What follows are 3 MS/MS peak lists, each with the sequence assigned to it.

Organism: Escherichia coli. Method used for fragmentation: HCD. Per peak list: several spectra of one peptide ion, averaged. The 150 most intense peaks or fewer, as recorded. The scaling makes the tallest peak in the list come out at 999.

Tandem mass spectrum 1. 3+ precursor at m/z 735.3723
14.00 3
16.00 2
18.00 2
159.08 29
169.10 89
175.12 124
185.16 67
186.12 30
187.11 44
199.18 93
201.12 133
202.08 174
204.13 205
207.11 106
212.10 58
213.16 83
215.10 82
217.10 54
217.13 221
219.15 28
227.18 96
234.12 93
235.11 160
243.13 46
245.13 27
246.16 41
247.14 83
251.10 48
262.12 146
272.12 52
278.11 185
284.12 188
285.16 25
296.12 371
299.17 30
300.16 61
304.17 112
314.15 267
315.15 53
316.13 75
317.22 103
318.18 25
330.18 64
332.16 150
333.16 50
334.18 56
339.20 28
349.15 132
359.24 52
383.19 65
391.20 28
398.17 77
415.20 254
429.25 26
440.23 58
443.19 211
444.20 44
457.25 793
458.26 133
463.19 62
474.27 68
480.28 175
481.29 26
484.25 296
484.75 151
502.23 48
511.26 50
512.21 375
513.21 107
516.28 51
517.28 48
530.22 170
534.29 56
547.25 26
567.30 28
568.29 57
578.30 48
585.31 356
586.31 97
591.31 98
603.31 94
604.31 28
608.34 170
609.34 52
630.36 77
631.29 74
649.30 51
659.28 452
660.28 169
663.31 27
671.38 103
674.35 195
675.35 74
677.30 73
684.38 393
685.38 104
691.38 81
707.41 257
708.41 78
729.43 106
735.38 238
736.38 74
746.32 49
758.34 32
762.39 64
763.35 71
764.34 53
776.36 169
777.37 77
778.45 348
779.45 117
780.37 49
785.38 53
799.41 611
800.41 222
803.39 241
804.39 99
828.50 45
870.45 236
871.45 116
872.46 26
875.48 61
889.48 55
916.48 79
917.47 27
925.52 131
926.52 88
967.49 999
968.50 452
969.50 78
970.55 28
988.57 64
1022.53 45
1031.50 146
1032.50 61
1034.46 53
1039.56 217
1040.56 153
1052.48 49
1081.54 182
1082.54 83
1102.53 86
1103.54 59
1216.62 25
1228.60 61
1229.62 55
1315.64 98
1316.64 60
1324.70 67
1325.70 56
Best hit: NSNFF[Deamidated]GLVDGLNFAVQYLGK [99%]
Interpreted peaks: 204.13 = y2, 317.22 = y3, 480.28 = y4, 608.34 = y5, 707.41 = y6, 778.45 = y7, 925.52 = y8, 1039.56 = y9, 1324.70 = y12, 202.08 = b2, 316.13 = b3, 463.19 = b4, 1052.48 = b10, 186.12 = y2-H2O, 187.11 = y2-NH3, 591.31 = y5-NH3, 1022.53 = y9-NH3, 763.35 = b7-H2O, 1034.46 = b10-H2O, 735.38 = prec+++, 481.29 = y4 13C, 609.34 = y5 13C, 708.41 = y6 13C, 764.34 = b7-H2O 13C, 779.45 = y7 13C, 926.52 = y8 13C, 1040.56 = y9 13C, 1325.70 = y12 13C

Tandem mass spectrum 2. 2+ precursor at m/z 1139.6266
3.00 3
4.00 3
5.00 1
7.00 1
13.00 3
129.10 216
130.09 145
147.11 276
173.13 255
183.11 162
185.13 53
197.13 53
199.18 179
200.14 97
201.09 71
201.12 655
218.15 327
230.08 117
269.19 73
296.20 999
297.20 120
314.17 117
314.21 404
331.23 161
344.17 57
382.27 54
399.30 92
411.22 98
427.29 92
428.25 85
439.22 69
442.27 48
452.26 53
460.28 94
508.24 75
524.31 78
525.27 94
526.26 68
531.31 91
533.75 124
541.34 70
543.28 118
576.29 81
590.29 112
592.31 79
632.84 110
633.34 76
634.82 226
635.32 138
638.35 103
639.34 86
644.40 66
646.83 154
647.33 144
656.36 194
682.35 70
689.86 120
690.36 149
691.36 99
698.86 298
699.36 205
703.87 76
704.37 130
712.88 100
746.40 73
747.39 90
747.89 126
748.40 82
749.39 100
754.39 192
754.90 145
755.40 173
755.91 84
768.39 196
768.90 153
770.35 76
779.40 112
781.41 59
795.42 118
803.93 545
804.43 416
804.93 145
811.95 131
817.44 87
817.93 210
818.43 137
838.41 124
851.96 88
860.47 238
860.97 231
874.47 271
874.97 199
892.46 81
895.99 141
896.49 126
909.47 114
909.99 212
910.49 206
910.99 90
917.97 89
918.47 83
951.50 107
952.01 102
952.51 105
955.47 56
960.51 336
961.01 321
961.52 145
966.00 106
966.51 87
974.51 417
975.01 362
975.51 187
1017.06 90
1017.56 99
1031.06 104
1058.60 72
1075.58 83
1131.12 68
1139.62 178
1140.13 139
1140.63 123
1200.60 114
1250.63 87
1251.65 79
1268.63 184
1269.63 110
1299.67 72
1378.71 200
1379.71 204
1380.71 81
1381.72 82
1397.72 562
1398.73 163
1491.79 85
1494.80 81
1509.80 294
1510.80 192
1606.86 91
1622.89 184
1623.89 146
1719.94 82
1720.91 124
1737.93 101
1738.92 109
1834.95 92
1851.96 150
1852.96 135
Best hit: LSLLNDILPVYQQVLAELAK with a potassium ion in place of a proton (+37.956 Da); the site is not settled [99%]
Interpreted peaks: 147.11 = y1, 218.15 = y2, 331.23 = y3, 682.35 = y6, 781.41 = y7, 909.47 = y8, 1200.60 = y10, 1299.67 = y11, 698.86 = y12++, 1509.80 = y13, 1622.89 = y14, 811.95 = y14++, 1737.93 = y15, 1851.96 = y16, 201.12 = b2, 314.21 = b3, 427.29 = b4, 541.34 = b5, 656.36 = b6, 129.10 = y1-H2O, 130.09 = y1-NH3, 200.14 = y2-H2O, 892.46 = y8-NH3, 1378.71 = y12-H2O, 1379.71 = y12-NH3, 689.86 = y12-H2O++, 690.36 = y12-NH3++, 1491.79 = y13-H2O, 746.40 = y13-H2O++, 1719.94 = y15-H2O, 1720.91 = y15-NH3, 860.47 = y15-H2O++, 1834.95 = y16-NH3, 917.97 = y16-NH3++, 974.51 = y17-NH3++, 1031.06 = y18-NH3++, 183.11 = b2-H2O, 296.20 = b3-H2O, 524.31 = b5-NH3, 638.35 = b6-H2O, 639.34 = b6-NH3, 173.13 = a2, 399.30 = a4, 1131.12 = prec-NH3++, 1139.62 = prec++, 185.13 = int. LA, 197.13 = int. PV, 230.08 = int. ND, 428.25 = int. SLLN, 297.20 = b3-H2O 13C, 699.36 = y12++ 13C, 860.97 = y15-H2O++ 13C, 918.47 = y16-NH3++ 13C, 975.01 = y17-NH3++ 13C, 975.51 = y17-NH3++ 13C2, 1140.13 = prec++ 13C, 1140.63 = prec++ 13C2, 1380.71 = y12-NH3 13C, 1381.72 = y12-NH3 13C2, 1510.80 = y13 13C, 1623.89 = y14 13C, 1738.92 = y15 13C, 1852.96 = y16 13C

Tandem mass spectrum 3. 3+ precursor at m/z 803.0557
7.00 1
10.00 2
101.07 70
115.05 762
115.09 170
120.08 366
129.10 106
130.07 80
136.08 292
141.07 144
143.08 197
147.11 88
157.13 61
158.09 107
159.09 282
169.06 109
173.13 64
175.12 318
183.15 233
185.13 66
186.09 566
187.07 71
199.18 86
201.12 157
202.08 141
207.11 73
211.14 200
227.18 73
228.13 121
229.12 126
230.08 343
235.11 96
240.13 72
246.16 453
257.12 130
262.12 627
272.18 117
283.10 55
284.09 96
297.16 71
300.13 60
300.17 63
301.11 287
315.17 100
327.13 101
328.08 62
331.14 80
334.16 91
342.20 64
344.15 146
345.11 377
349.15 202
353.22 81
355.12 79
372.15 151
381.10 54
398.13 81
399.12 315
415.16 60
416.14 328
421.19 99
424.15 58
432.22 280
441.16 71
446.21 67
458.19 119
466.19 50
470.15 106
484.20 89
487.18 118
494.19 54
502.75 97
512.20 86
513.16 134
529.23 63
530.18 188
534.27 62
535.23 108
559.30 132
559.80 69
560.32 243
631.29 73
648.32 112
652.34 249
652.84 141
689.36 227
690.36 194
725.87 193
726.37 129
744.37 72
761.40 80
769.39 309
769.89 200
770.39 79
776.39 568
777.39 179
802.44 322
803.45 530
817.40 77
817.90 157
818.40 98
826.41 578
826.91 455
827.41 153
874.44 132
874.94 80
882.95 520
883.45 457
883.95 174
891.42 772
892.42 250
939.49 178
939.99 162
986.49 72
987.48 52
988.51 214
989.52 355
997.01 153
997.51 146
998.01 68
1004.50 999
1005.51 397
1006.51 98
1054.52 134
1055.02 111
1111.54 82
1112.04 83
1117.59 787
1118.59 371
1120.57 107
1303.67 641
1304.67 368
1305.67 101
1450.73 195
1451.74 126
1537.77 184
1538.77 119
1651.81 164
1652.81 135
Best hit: [Carbamyl]-AANDDLLNSFWLLDSEKGEAR [99%]
Interpreted peaks: 175.12 = y1, 246.16 = y2, 432.22 = y4, 560.32 = y5, 689.36 = y6, 776.39 = y7, 891.42 = y8, 446.21 = y8++, 1004.50 = y9, 502.75 = y9++, 1117.59 = y10, 559.30 = y10++, 1303.67 = y11, 652.34 = y11++, 1450.73 = y12, 725.87 = y12++, 1537.77 = y13, 769.39 = y13++, 1651.81 = y14, 826.41 = y14++, 882.95 = y15++, 939.49 = y16++, 997.01 = y17++, 1054.52 = y18++, 1111.54 = y19++, 115.05 = b1, 186.09 = b2, 300.13 = b3, 415.16 = b4, 530.18 = b5, 986.49 = y9-H2O, 987.48 = y9-NH3, 817.40 = y14-H2O++, 817.90 = y14-NH3++, 874.44 = y15-NH3++, 283.10 = b3-NH3, 398.13 = b4-NH3, 513.16 = b5-NH3, 158.09 = a2, 169.06 = int. GE-H2O, 187.07 = int. GE, 199.18 = int. LL-CO, 201.12 = int. DL-CO, 202.08 = int. NS, 207.11 = int. SF-CO, 227.18 = int. LL, 228.13 = int. LN, 229.12 = int. DL, 230.08 = int. ND, 235.11 = int. SF, 272.18 = int. WL-CO, 297.16 = int. LNS-H2O, 300.17 = int. WL, 301.11 = int. AND, 315.17 = int. LNS, 331.14 = int. NSF-H2O, 334.16 = int. FW, 342.20 = int. DLL, 344.15 = int. DDL, 345.11 = int. NDD, 349.15 = int. NSF, 416.14 = int. ANDD, 421.19 = int. SFW, 458.19 = int. NDDL, 534.27 = int. SFWL, 535.23 = int. NSFW, 120.08 = imm(F), 159.09 = imm(W), 559.80 = y10++ 13C, 652.84 = y11++ 13C, 690.36 = y6 13C, 726.37 = y12++ 13C, 769.89 = y13++ 13C, 770.39 = y13++ 13C2, 777.39 = y7 13C, 818.40 = y14-NH3++ 13C, 826.91 = y14++ 13C, 827.41 = y14++ 13C2, 874.94 = y15-NH3++ 13C, 883.45 = y15++ 13C, 883.95 = y15++ 13C2, 892.42 = y8 13C, 939.99 = y16++ 13C, 997.51 = y17++ 13C, 998.01 = y17++ 13C2, 1005.51 = y9 13C, 1006.51 = y9 13C2, 1055.02 = y18++ 13C, 1112.04 = y19++ 13C, 1118.59 = y10 13C, 1304.67 = y11 13C, 1305.67 = y11 13C2, 1451.74 = y12 13C, 1538.77 = y13 13C, 1652.81 = y14 13C